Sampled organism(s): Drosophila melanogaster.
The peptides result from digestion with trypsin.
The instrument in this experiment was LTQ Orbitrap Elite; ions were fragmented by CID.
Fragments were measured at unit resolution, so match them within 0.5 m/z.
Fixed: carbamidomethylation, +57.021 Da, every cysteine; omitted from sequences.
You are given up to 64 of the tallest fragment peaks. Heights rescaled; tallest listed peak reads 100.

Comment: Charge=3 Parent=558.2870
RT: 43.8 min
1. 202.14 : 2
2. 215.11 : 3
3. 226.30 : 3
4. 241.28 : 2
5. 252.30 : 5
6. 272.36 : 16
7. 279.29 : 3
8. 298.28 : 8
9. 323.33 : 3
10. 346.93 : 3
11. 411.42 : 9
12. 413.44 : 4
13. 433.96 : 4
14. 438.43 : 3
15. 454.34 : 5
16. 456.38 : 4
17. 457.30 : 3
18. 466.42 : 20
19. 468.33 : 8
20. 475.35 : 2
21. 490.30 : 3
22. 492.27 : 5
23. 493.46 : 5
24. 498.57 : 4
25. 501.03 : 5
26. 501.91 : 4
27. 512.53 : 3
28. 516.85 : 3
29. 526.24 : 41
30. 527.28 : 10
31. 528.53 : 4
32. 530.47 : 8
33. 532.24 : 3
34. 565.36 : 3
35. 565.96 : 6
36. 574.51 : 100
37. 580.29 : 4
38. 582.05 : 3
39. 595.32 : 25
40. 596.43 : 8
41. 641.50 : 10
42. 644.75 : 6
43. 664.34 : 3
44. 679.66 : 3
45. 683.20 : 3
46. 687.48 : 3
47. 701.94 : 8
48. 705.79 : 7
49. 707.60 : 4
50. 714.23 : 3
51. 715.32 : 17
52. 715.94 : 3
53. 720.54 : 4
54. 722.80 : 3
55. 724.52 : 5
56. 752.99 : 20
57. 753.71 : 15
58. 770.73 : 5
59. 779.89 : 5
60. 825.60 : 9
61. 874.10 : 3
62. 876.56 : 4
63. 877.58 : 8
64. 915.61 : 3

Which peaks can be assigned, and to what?
* 272.36 = y2 +PR
* 595.32 = y5 +PPE
* 724.52 = y6 +E
* 825.60 = y7 +T
* 413.44 = y7++
* 574.51 = y10++ +PPK
* 752.99 = y13++ +ELD
* 298.28 = b3 +PAE
* 411.42 = b4 +L
* 720.54 = b7 +DPP
* 475.35 = b9++ +KT
* 466.42 = b9-H2O++
* 526.24 = y9++ or y14+++
* 596.43 = y5 isotope

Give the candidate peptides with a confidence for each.
PAELDPPKTEPPEPR
Conf.: near certain, 99%
Alternatives: nothing close